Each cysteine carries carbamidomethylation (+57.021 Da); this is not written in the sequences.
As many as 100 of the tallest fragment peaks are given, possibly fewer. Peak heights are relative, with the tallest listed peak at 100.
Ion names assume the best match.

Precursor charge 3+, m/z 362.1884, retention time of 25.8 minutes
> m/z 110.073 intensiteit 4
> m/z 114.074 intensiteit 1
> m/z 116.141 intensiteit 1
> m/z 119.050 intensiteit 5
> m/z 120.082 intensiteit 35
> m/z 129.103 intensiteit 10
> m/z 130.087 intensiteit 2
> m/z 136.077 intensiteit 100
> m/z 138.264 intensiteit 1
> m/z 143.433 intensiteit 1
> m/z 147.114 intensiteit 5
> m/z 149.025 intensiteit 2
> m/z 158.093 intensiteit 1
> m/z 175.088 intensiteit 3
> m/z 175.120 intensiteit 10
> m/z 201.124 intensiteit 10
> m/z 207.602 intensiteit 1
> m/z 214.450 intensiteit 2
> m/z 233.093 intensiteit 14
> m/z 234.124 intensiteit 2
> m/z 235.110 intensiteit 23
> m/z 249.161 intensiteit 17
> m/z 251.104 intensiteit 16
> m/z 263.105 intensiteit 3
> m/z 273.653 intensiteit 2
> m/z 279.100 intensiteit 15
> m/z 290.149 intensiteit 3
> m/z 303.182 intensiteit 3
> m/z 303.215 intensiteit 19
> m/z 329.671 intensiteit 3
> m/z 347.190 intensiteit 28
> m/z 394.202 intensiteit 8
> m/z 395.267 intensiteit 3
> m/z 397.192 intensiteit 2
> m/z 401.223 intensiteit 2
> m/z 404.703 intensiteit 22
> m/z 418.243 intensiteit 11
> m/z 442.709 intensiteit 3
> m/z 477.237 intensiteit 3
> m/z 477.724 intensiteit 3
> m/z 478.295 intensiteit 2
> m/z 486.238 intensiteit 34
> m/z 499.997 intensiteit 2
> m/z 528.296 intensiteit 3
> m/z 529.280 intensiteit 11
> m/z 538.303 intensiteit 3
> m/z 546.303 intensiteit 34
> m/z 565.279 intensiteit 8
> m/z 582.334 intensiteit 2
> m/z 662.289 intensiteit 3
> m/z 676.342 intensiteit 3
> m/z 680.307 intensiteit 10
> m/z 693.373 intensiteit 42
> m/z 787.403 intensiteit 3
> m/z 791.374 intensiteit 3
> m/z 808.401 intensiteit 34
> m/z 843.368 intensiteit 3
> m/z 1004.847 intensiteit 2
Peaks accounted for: y1 +K (147.114), y2 +R (303.215), y3 +D (418.243), y4 +Q (546.303), y4 2+ (273.653), y5 +F (693.373), y5 2+ (347.190), y6 +D (808.401), y6 2+ (404.703), y7 2+ +Y (486.238), y1-H2O (129.103), y1-NH3 (130.087), y4-H2O (528.296), y4-NH3 (529.280), y5-NH3 (676.342), y6-NH3 (791.374), y7-NH3 2+ (477.724), a2 (249.161), int(DF-CO) (235.110), int(YD-CO) (251.104), int(DF) (263.105), int(YD) (279.100), immonium F (120.082), immonium Y (136.077)
Peptide: LYDFQDRK [99%]
Modified residues: none | Monoisotopic mass: 1083.5349 Da | Matched intensity: 79% | Source protein: Putative methyltransferase NSUN7 (NSUN7, Q8NE18) | Protein's organism: Homo sapiens | Residues whose order the peaks leave open: none

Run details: The origin of the sample is Homo sapiens. MS/MS fragmentation: HCD.